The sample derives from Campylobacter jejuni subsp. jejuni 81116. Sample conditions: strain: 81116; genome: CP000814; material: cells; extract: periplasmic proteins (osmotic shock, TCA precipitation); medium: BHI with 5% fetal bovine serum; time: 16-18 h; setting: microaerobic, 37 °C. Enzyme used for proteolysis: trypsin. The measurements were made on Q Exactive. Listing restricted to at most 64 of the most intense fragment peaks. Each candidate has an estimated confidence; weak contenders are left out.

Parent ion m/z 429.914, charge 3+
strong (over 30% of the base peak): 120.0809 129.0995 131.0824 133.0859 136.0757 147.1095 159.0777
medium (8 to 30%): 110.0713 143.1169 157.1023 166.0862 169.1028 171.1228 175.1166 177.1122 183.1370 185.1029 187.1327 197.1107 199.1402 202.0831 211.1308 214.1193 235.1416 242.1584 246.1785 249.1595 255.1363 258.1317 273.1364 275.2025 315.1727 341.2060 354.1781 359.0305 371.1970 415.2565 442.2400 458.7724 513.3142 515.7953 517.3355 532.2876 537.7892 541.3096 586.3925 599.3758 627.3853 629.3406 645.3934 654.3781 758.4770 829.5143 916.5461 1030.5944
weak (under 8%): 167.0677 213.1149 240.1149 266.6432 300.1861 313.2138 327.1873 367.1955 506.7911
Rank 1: SAVNSALQELKK
Certainty: near certain
PTMs: none
Calculated mass: 1286.7194 Da
Share of listed intensity explained: 25%
Bonds covered: 8 of 11
Taxon: Campylobacter jejuni
Observed mass: 1286.720 Da
Fragment annotation:
* 131.0824 = a2
* 159.0777 = b2
* 275.2025 = y2
* 354.1781 = b4-H2O
* 415.2565 = y7++
* 458.7724 = y8++
* 506.7911 = y9-H2O++
* 515.7953 = y9++
* 517.3355 = y4
* 627.3853 = y5-H2O
* 645.3934 = y5
* 758.4770 = y6
* 829.5143 = y7
* 916.5461 = y8
* 1030.5944 = y9